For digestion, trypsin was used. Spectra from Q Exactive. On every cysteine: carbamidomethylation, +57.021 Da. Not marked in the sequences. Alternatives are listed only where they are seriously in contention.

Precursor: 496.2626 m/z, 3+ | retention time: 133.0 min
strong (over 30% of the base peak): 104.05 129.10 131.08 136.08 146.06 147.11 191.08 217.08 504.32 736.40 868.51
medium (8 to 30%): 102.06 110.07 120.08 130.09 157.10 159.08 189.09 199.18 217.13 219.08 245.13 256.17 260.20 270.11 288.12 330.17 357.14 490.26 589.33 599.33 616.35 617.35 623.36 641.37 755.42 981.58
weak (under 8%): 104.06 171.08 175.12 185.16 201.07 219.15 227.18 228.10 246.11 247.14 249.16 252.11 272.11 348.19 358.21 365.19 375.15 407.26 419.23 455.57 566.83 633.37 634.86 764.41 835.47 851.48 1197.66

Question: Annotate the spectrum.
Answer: y(1) +K (147.11) | y(2) +I (260.20) | y(3) +F (407.26) | y(4) +P (504.32) | y(5) +H (641.37) | y(6) +N (755.42) | y(7) +L (868.51) | y(8) +L (981.58) | y(10) +SE (1197.66) | y(10)++ (599.33) | y(11)++ +A (634.86) | b(2) +MS (219.08) | y(1)-H2O (129.10) | y(1)-NH3 (130.09) | y(7)-NH3 (851.48) | b(2)-H2O (201.07) | b(3)-H2O (272.11) | a(2) (191.08) | precursor-H2O+++ (490.26) | internal SA-CO (131.08) | internal SA (159.08) | internal SE-CO (189.09) | internal LL-CO (199.18) | internal SE (217.08) | internal PF-CO (217.13) | internal LL (227.18) | internal SAS-H2O (228.10) | internal PF (245.13) | internal SAS (246.11) | internal NH (252.11) | internal ASE-H2O (270.11) | internal ASE (288.12) | internal SEL (330.17) | internal PFI (358.21) | internal LNH (365.19) | internal SASE (375.15) | imm(E) (102.06) | imm(M) (104.05) | imm(H) (110.07) | imm(F) (120.08)

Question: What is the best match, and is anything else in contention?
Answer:
1) MSASELLNHPFIK - 0.99